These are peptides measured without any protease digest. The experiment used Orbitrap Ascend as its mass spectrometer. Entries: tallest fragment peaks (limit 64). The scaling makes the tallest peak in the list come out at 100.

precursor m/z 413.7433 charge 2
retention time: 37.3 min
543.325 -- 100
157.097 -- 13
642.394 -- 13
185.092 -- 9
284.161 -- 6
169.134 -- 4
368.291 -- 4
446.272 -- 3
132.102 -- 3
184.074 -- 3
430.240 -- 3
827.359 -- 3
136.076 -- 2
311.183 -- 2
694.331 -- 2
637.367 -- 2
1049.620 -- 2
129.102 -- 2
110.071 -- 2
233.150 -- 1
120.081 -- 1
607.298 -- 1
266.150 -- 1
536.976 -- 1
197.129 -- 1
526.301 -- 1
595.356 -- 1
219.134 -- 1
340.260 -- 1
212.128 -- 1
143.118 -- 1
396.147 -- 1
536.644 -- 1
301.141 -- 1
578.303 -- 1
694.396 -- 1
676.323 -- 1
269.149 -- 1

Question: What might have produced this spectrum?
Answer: SPVPGRTL
P(correct): 98%

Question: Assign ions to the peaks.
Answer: 543.325 (y_5) | 157.097 (a_2) | 642.394 (y_6) | 185.092 (b_2) | 284.161 (b_3) | 169.134 (PV-CO internal) | 446.272 (y_4) | 132.102 (y_1) | 311.183 (PGR internal) | 233.150 (y_2) | 266.150 (b_3-H2O) | 197.129 (PV internal) | 526.301 (y_5-NH3)